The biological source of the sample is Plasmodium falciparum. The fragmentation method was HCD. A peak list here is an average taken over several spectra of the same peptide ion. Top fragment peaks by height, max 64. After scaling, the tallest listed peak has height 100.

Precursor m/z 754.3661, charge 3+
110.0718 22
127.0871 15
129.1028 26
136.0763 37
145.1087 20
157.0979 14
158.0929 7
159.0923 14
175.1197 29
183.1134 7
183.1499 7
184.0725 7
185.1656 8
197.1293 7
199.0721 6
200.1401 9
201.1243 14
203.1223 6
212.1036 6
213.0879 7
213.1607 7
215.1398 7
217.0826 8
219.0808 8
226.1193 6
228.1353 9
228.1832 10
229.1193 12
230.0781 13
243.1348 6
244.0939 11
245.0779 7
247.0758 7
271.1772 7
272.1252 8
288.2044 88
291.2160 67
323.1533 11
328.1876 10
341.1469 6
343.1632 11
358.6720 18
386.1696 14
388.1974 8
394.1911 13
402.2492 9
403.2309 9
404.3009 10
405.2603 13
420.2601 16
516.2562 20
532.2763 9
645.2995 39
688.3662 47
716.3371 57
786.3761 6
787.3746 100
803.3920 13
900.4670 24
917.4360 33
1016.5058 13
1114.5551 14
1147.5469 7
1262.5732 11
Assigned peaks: 175.1197 y(1), 288.2044 y(2), 403.2309 y(3), 532.2763 y(4), 688.3662 y(6), 803.3920 y(7), 917.4360 y(8), 1016.5058 y(9), 1147.5469 y(10), 1262.5732 y(11), 388.1974 b(2), 516.2562 b(3), 645.2995 b(4), 716.3371 b(5), 787.3746 b(6), 900.4670 b(7), 1114.5551 b(9), 158.0929 y(1)-NH3, 271.1772 y(2)-NH3, 129.1028 int GV-CO, 157.0979 int GV, 185.1656 int LV-CO, 201.1243 int VE-CO, 213.1607 int LV, 217.0826 int ED-CO, 219.0808 int DM-CO, 229.1193 int VE, 230.0781 int ND, 245.0779 int ED, 247.0758 int DM, 272.1252 int EAA, 328.1876 int LVD, 386.1696 int QQE, 145.1087 intact tag
Rank 1: (+144.10)-DQQEAALVDMVNDGVEDLR - high
PTMs: an iTRAQ 4-plex tag on the N-terminus
Elemental formula: C90[13C]3H153N26[15N]O36S
Residues the ladder does not order: D1-Q2, G14-V15